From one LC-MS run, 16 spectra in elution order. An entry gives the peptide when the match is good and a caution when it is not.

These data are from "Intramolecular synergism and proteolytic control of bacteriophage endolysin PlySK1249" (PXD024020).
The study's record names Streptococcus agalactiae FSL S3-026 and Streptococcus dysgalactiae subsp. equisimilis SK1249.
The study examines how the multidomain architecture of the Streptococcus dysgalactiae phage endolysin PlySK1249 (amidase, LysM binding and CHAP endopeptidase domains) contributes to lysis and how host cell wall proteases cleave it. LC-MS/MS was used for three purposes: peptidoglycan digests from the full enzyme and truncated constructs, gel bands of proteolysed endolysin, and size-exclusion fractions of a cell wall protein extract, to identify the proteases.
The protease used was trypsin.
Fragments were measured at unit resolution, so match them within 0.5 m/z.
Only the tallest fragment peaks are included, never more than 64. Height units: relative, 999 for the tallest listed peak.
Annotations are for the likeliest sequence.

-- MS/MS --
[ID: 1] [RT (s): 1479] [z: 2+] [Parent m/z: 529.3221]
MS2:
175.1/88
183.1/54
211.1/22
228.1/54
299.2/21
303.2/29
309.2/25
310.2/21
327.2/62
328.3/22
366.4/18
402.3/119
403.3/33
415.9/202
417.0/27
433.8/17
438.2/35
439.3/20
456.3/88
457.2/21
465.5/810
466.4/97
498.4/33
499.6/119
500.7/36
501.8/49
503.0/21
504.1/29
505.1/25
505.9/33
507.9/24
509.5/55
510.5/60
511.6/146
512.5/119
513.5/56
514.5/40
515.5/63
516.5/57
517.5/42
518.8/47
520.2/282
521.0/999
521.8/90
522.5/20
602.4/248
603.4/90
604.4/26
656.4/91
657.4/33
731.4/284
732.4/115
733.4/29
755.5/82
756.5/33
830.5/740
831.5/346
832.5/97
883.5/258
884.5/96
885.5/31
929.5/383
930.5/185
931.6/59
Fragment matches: 175.1 -> y1+, 303.2 -> y2+, 402.3 -> y3+, 602.4 -> y5+, 731.4 -> y6+, 830.5 -> y7+, 415.9 -> y7++, 929.5 -> y8+, 465.5 -> y8++, 228.1 -> b2+, 327.2 -> b3+, 456.3 -> b4+, 656.4 -> b6+, 755.5 -> b7+, 883.5 -> b8+, 211.1 -> b2-NH3+, 309.2 -> b3-H2O+, 438.2 -> b4-H2O+, 520.2 -> precursor-H2O++, 403.3 -> y3+ isotope, 457.2 -> b4+ isotope, 603.4 -> y5+ isotope, 657.4 -> b6+ isotope, 732.4 -> y6+ isotope, 756.5 -> b7+ isotope, 831.5 -> y7+ isotope, 884.5 -> b8+ isotope, 930.5 -> y8+ isotope
Peptide matches:
1. KVVEAEVKR 99%

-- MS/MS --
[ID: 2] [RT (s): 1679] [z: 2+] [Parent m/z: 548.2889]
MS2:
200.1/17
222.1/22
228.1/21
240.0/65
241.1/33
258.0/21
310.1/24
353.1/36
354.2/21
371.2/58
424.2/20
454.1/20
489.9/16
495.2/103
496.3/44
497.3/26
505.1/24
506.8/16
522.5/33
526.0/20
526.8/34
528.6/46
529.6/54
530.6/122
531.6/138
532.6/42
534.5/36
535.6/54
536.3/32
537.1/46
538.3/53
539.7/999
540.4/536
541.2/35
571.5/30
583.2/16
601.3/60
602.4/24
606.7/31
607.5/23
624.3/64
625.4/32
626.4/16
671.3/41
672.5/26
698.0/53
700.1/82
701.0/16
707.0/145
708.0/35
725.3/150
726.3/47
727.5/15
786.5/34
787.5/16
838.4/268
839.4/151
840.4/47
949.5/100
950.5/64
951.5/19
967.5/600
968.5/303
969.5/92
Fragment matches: 310.1 -> y2+, 424.2 -> y3+, 495.2 -> y4+, 624.3 -> y5+, 725.3 -> y6+, 838.4 -> y7+, 967.5 -> y8+, 258.0 -> b2+, 371.2 -> b3+, 601.3 -> b5+, 786.5 -> b7+, 949.5 -> b8+, 353.1 -> b3-H2O+, 539.7 -> precursor-H2O++, 496.3 -> y4+ isotope, 602.4 -> b5+ isotope, 625.4 -> y5+ isotope, 726.3 -> y6+ isotope, 787.5 -> b7+ isotope, 839.4 -> y7+ isotope, 968.5 -> y8+ isotope
Peptide matches:
1. KELTEANYK 99%

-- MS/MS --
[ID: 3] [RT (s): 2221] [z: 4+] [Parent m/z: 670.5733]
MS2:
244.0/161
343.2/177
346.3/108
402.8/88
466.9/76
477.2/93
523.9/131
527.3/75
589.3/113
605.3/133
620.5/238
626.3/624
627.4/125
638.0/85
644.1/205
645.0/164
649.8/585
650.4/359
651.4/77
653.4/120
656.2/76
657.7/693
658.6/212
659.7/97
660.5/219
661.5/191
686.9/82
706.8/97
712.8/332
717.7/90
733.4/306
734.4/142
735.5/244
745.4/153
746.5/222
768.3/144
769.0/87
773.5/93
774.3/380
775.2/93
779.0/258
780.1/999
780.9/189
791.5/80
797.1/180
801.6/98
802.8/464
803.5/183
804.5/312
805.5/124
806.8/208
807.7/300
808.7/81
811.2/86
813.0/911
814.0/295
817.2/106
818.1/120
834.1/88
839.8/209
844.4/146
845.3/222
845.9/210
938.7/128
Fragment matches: 346.3 -> y3+, 477.2 -> y4+, 605.3 -> y5+, 733.4 -> y6+, 804.5 -> y7+, 466.9 -> y8++, 523.9 -> y9++, 712.8 -> y19+++, 780.1 -> y21+++, 813.0 -> y22+++, 244.0 -> b2+, 343.2 -> b3+, 938.7 -> b17++, 527.3 -> b5-H2O+, 734.4 -> y6+ isotope, 805.5 -> y7+ isotope
Peptide matches:
1. DQVTTPQVVNHVNSNNQAQQMAQK 90%

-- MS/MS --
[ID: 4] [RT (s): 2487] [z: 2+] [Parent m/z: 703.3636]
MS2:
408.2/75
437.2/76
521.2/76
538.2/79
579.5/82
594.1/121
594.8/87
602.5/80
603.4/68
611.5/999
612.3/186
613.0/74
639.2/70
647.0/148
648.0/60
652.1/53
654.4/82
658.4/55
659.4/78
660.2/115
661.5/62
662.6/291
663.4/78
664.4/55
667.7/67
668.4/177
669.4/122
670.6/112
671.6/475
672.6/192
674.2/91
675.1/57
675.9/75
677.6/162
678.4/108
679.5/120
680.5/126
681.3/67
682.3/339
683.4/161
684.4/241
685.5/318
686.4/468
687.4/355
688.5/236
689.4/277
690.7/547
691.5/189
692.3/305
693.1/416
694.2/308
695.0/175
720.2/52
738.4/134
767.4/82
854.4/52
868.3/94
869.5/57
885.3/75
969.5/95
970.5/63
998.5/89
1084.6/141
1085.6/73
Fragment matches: 408.2 -> y3+, 521.2 -> y4+, 668.4 -> y5+, 767.4 -> y6+, 868.3 -> y7+, 969.5 -> y8+, 1084.6 -> y9+, 611.5 -> y10++, 647.0 -> y11++, 437.2 -> b4+, 538.2 -> b5+, 639.2 -> b6+, 738.4 -> b7+, 885.3 -> b8+, 998.5 -> b9+, 869.5 -> y7+ isotope, 970.5 -> y8+ isotope, 1085.6 -> y9+ isotope
Peptide matches:
1. IAHDTTVFLM(+15.99)NK 99%

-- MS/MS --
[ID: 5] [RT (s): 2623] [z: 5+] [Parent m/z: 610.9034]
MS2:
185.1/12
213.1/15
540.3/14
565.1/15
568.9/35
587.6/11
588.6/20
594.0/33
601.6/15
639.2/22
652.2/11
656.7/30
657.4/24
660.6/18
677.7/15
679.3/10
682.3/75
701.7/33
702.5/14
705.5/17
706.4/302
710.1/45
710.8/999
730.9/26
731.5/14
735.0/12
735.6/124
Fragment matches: 682.3 -> y19+++
Peptide matches:
1. IVNTAEHELGHALGLGHNDQQHSVMQSK 60%

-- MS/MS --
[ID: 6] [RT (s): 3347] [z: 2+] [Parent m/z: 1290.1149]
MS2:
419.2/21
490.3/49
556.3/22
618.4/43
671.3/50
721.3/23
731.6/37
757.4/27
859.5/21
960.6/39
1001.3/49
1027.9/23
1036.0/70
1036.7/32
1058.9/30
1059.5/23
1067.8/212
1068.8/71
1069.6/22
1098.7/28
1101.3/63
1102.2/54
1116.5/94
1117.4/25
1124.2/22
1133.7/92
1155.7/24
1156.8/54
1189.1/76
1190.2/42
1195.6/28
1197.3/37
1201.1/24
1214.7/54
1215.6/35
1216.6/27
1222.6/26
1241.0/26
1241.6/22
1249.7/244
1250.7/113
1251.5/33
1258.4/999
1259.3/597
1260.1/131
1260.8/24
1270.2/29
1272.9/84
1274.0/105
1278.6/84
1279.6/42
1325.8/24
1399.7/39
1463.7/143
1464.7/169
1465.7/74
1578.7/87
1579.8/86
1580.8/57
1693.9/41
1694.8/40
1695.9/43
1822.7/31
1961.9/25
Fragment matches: 419.2 -> y3+, 490.3 -> y4+, 618.4 -> y5+, 731.6 -> y6+, 859.5 -> y7+, 960.6 -> y8+, 1278.6 -> y11+, 1463.7 -> y13+, 1578.7 -> y14+, 1693.9 -> y15+, 1822.7 -> y16+, 1067.8 -> y19++, 757.4 -> b7+, 1001.3 -> b9+, 1116.5 -> b10+, 1961.9 -> b18+, 1117.4 -> b10+ isotope, 1279.6 -> y11+ isotope, 1579.8 -> y14+ isotope, 1694.8 -> y15+ isotope
Peptide matches:
1. SVQMPTLEDDGKGNM(+15.99)TQIQAPFR 99%

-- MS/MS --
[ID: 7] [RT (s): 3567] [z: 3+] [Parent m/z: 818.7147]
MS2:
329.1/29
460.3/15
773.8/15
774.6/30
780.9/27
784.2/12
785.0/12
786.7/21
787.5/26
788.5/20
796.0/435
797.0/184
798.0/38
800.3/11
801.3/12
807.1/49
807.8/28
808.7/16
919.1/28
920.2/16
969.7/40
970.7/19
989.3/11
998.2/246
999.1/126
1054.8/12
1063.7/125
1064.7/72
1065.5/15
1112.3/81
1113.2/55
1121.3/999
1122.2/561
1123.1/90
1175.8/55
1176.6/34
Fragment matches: 919.1 -> y15++, 969.7 -> y16++, 998.2 -> y17++, 1063.7 -> y18++, 1121.3 -> y19++, 780.9 -> y20+++, 329.1 -> b3+, 1112.3 -> y19-H2O++ or y19-NH3++
Peptide matches:
1. NVDMGTDVYFTTTTGQIYHYK 90%

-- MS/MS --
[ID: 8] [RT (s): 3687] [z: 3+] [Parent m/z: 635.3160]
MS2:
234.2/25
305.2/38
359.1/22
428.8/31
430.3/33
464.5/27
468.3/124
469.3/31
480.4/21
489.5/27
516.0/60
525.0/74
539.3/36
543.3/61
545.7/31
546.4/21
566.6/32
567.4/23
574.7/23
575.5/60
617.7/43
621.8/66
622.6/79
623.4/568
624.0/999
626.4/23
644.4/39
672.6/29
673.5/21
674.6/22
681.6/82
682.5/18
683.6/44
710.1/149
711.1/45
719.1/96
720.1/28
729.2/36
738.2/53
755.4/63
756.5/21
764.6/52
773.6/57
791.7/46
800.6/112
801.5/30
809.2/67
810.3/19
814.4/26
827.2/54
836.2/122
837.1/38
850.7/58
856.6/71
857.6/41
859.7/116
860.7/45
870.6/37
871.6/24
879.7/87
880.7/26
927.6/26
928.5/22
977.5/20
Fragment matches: 234.2 -> y2+, 305.2 -> y3+, 468.3 -> y4+, 539.3 -> y5+, 755.4 -> y7+, 927.6 -> y9+, 681.6 -> y13++, 773.6 -> y15++, 859.7 -> y17++, 359.1 -> b4+, 430.3 -> b5+, 543.3 -> b6+, 644.4 -> b7+, 814.4 -> b9+, 977.5 -> b10+, 719.1 -> b15++, 800.6 -> b16++, 836.2 -> b17++, 879.7 -> b18++, 623.4 -> y6-NH3+, 624.0 -> b13-H2O++, 710.1 -> b15-H2O++, 469.3 -> y4+ isotope, 756.5 -> y7+ isotope
Peptide matches:
1. DATAALTGLYATDTAYASK 99%

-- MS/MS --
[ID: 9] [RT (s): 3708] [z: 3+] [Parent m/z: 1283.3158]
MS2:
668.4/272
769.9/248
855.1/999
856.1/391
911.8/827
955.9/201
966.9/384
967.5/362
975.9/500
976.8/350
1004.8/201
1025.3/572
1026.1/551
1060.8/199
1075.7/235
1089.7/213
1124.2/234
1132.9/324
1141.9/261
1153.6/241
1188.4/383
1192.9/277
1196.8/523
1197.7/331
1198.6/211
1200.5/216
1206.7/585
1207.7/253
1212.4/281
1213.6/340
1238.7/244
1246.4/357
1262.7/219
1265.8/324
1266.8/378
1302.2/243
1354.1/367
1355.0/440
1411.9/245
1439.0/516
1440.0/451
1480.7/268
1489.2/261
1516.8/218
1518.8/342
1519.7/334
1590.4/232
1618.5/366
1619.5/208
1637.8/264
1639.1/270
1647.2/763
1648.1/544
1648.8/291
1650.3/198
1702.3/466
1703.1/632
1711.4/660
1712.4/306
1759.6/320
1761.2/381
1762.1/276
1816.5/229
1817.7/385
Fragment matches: 1075.7 -> y10+, 668.4 -> y12++, 855.1 -> y16++, 1025.3 -> y19++, 1060.8 -> y20++, 1132.9 -> y22++, 1196.8 -> y23++, 1246.4 -> y24++, 1354.1 -> y26++, 1439.0 -> y28++, 1489.2 -> y29++, 1618.5 -> y33++, 1647.2 -> y34++, 1817.7 -> y37++, 1637.8 -> y34-H2O++
Peptide matches:
1. TINVQGGGSGTGLSQVQSGAVQIGNSDLFAEEKDGIDAK 90%

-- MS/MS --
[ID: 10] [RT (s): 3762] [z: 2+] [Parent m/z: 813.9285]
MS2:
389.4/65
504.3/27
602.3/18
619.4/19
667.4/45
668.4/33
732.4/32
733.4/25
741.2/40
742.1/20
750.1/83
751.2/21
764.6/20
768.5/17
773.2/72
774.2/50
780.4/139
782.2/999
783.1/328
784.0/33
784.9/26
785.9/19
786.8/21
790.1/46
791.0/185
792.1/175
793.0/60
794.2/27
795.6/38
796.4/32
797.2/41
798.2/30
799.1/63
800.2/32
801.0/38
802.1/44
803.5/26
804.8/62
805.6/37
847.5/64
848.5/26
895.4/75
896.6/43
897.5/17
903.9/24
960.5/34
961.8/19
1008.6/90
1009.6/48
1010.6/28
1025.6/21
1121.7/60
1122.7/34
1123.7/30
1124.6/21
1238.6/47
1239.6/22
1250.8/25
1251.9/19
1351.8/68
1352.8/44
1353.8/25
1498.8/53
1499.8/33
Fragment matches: 389.4 -> y3+, 504.3 -> y4+, 667.4 -> y5+, 780.4 -> y6+, 895.4 -> y7+, 1008.6 -> y8+, 1121.7 -> y9+, 1250.8 -> y10+, 1498.8 -> y12+, 750.1 -> y12++, 619.4 -> b5+, 732.4 -> b6+, 847.5 -> b7+, 960.5 -> b8+, 1123.7 -> b9+, 1238.6 -> b10+, 602.3 -> b5-NH3+, 848.5 -> b7+ isotope, 896.6 -> y7+ isotope, 1009.6 -> y8+ isotope, 1122.7 -> y9+ isotope, 1124.6 -> b9+ isotope, 1239.6 -> b10+ isotope, 1251.9 -> y10+ isotope, 1499.8 -> y12+ isotope
Peptide matches:
1. KM(+15.99)TEIIDLYDLTR 99%

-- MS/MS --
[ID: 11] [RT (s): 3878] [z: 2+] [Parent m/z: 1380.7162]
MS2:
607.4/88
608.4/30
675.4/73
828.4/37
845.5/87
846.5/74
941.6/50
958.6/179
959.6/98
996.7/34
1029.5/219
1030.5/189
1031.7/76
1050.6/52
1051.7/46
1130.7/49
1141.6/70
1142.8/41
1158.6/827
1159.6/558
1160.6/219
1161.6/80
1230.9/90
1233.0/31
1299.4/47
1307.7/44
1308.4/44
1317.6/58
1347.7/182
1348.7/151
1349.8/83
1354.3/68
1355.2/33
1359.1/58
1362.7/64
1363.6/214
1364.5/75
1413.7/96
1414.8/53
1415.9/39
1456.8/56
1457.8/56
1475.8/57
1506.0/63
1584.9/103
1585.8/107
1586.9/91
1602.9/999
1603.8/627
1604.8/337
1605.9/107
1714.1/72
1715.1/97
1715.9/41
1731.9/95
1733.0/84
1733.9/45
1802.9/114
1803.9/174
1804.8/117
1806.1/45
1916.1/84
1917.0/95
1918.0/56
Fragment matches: 607.4 -> y6+, 1050.6 -> y10+, 1347.7 -> y13+, 1602.9 -> y16+, 1731.9 -> y17+, 1802.9 -> y18+, 1916.1 -> y19+, 1230.9 -> y24++, 675.4 -> b5+, 845.5 -> b7+, 958.6 -> b8+, 1029.5 -> b9+, 1158.6 -> b10+, 1413.7 -> b13+, 1307.7 -> b25++, 1584.9 -> y16-H2O+, 828.4 -> b7-NH3+, 941.6 -> b8-NH3+, 1141.6 -> b10-NH3+, 1130.7 -> a10+, 608.4 -> y6+ isotope, 959.6 -> b8+ isotope, 1142.8 -> b10-NH3+ isotope, 1159.6 -> b10+ isotope, 1348.7 -> y13+ isotope, 1414.8 -> b13+ isotope, 1603.8 -> y16+ isotope, 1733.0 -> y17+ isotope, 1917.0 -> y19+ isotope
Peptide matches:
1. YHNLFGLLAEPGTPSITLNDSSTGKK 90%

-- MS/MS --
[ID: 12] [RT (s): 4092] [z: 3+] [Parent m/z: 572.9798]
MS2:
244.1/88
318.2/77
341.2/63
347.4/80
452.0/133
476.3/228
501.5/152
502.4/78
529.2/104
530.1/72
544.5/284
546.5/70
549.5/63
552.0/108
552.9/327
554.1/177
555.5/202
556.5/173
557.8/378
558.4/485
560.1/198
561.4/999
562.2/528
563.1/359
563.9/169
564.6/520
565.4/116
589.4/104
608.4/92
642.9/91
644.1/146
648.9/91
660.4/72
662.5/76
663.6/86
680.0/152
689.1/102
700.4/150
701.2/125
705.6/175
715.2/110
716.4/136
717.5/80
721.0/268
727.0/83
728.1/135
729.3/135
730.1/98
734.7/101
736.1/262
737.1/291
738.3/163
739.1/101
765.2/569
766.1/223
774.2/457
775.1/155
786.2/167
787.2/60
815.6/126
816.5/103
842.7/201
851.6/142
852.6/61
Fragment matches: 318.2 -> y3+, 452.0 -> y9++, 501.5 -> y10++, 557.8 -> y11++, 689.1 -> y13++, 774.2 -> y15++, 341.2 -> b4+, 716.4 -> b7+, 544.5 -> b11++, 608.4 -> b12++, 644.1 -> b13++, 700.4 -> b14++, 786.2 -> b16++, 717.5 -> b7+ isotope
Peptide matches:
1. GLAVDFIVGTNQALGNK 99%

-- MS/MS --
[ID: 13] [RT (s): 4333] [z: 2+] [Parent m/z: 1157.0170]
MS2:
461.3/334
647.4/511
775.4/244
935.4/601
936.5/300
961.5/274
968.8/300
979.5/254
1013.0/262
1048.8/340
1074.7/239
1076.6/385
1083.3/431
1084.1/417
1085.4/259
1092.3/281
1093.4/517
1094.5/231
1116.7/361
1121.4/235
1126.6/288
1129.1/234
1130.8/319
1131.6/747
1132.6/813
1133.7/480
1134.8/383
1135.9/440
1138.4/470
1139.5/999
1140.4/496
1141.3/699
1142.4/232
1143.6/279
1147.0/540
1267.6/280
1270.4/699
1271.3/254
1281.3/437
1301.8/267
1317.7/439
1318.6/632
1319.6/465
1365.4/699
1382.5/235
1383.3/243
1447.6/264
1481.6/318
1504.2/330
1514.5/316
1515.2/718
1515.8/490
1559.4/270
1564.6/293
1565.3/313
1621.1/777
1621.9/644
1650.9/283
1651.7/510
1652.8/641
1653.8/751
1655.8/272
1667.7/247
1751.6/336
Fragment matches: 461.3 -> y5+, 647.4 -> y6+, 775.4 -> y7+, 1074.7 -> y10+, 1131.6 -> y11+, 1317.7 -> y12+, 1651.7 -> y15+, 979.5 -> b9-NH3+, 1652.8 -> y15+ isotope
Peptide matches:
1. SMASWVGNYWGNANQWGASAR 90%

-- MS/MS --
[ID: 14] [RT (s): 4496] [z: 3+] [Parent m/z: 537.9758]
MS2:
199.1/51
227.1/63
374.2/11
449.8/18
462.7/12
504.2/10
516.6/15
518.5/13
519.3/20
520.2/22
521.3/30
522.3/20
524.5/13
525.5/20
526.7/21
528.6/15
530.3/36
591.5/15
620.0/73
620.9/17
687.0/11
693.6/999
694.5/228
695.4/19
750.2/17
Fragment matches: 693.6 -> y13++, 227.1 -> b2+, 199.1 -> a2+
Peptide matches:
1. LIFGIGLSLHDAIDK 90%

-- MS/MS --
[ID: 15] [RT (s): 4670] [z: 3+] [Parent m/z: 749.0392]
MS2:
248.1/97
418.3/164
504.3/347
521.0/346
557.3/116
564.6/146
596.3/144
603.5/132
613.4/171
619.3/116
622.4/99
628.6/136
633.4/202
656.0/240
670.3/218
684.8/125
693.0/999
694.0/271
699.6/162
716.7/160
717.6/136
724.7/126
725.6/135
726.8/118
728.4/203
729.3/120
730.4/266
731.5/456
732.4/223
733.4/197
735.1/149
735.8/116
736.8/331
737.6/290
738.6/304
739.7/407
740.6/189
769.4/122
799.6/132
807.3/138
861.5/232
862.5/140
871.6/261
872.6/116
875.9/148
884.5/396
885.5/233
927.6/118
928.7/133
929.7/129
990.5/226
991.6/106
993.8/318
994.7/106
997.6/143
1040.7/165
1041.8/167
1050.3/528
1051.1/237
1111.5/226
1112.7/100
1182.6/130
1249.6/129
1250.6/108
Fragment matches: 504.3 -> y4+, 633.4 -> y5+, 861.5 -> y7+, 990.5 -> y8+, 603.5 -> y10++, 557.3 -> b5+, 670.3 -> b6+, 799.6 -> b7+, 927.6 -> b8+, 521.0 -> b9++, 564.6 -> b10++, 628.6 -> b11++, 693.0 -> b12++, 871.6 -> b15++, 993.8 -> b17++, 1050.3 -> b18++, 248.1 -> a2+, 1040.7 -> b9+ or y18-H2O++, 862.5 -> y7+ isotope, 991.6 -> y8+ isotope
Peptide matches:
1. M(+15.99)QAPILEQLSQEIDEDELK 99%

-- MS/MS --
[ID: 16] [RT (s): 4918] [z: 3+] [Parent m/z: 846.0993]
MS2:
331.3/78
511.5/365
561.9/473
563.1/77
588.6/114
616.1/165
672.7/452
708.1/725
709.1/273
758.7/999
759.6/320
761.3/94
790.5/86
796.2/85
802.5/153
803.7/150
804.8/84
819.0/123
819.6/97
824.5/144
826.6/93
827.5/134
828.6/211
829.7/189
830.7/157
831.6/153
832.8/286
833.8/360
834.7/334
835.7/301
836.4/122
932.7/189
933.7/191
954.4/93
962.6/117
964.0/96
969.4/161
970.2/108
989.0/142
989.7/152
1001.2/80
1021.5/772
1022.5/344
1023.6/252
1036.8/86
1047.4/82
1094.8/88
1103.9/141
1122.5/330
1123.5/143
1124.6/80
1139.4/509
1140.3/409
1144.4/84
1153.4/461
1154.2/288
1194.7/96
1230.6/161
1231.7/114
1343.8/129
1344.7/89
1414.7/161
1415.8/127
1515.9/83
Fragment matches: 331.3 -> y3+, 1021.5 -> y9+, 511.5 -> y9++, 1122.5 -> y10+, 561.9 -> y10++, 1230.6 -> b11+, 616.1 -> b11++, 1343.8 -> b12+, 672.7 -> b12++, 1414.7 -> b13+, 708.1 -> b13++, 1515.9 -> b14+, 758.7 -> b14++, 1047.4 -> b19++, 1103.9 -> b20++, 1153.4 -> b21++, 1094.8 -> b20-H2O++, 1022.5 -> y9+ isotope, 1123.5 -> y10+ isotope, 1231.7 -> b11+ isotope, 1344.7 -> b12+ isotope, 1415.8 -> b13+ isotope
Peptide matches:
1. IQGGWLDFDVVIATPDM(+15.99)M(+15.99)ALVGR 60%